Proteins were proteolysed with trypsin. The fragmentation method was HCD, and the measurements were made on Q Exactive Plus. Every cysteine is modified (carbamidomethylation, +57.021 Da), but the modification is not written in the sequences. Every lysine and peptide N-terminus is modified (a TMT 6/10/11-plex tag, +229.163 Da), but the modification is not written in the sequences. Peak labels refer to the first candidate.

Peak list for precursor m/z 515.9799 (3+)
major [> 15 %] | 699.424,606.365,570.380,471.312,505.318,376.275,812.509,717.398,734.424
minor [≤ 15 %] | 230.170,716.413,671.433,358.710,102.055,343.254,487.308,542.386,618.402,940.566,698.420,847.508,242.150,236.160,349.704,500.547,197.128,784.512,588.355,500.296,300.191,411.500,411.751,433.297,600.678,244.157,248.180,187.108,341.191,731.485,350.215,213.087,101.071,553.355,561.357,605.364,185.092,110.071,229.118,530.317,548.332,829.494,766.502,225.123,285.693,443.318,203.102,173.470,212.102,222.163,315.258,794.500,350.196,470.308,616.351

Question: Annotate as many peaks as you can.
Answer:
699.424: b4
606.365: y3
570.380: b3
471.312: b2
505.318: y2
376.275: y1
812.509: b5
717.398: y4-NH3
734.424: y4
230.170: tag ion
716.413: y4-H2O
358.710: y4-H2O++
102.055: Imm-E
343.254: b1
487.308: y2-H2O
542.386: a3
940.566: b6
847.508: y5
242.150: internal-IQ
784.512: a5
588.355: y3-H2O
244.157: y2-H2O++
101.071: Imm-Q
553.355: b3-NH3
229.118: internal-VE
829.494: y5-H2O
443.318: a2
315.258: a1
794.500: b5-H2O

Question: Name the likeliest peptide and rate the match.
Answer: LQVEIQTEK
Match probability: 99%